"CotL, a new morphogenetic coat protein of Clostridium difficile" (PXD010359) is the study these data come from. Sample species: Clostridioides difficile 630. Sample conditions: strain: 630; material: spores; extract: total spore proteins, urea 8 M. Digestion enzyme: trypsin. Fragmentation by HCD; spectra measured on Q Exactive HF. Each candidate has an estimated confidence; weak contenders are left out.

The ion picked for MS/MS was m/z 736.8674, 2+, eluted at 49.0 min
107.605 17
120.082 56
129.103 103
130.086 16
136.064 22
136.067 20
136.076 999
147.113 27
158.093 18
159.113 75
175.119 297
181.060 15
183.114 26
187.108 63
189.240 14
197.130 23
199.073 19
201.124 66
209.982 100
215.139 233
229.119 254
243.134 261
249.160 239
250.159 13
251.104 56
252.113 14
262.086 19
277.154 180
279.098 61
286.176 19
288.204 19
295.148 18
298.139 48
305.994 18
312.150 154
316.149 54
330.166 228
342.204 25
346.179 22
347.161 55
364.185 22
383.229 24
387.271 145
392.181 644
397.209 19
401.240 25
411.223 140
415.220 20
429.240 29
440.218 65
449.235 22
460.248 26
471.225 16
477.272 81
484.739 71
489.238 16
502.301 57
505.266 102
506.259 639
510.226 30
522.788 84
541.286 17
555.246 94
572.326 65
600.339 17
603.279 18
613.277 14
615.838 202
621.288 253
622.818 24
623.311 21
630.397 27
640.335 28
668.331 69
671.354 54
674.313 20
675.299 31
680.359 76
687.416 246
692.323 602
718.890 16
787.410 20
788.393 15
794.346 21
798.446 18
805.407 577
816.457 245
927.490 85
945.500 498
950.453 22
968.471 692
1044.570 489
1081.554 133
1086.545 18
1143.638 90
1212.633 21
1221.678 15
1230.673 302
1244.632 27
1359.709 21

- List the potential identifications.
  LDYLYIADGHHR
Estimated confidence: 99%

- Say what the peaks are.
  136.076 -> imm Y; 968.471 -> y8; 392.181 -> b3; 506.259 -> y4; 692.323 -> y6; 805.407 -> y7; 175.119 -> y1; 229.119 -> b2; 621.288 -> y5; 249.160 -> YL-CO internal; 277.154 -> YL internal; 1081.554 -> y9; 505.266 -> b4; 555.246 -> DYLY internal; 477.272 -> a4; 484.739 -> y8^2+; 668.331 -> b5; 201.124 -> a2; 440.218 -> YLY internal; 279.098 -> DY internal; 251.104 -> DY-CO internal; 675.299 -> y6-NH3; 640.335 -> a5; 622.818 -> y10^2+; 449.235 -> y3; 950.453 -> y8-H2O; 364.185 -> a3; 674.313 -> y6-H2O; 603.279 -> y5-H2O; 295.148 -> y2-NH3; 158.093 -> y1-NH3; 541.286 -> y9^2+; 489.238 -> y4-NH3
Likely co-fragmented peptide: IESVVEEGKDVLR, charge 2, m/z 736.90; its peaks: 243.134 -> b2; 288.204 -> y2; 330.166 -> b3; 387.271 -> y3; 502.301 -> y4; 630.397 -> y5; 687.416 -> y6; 816.457 -> y7; 945.500 -> y8; 1044.570 -> y9; 1143.638 -> y10; 1230.673 -> y11; 1359.709 -> y12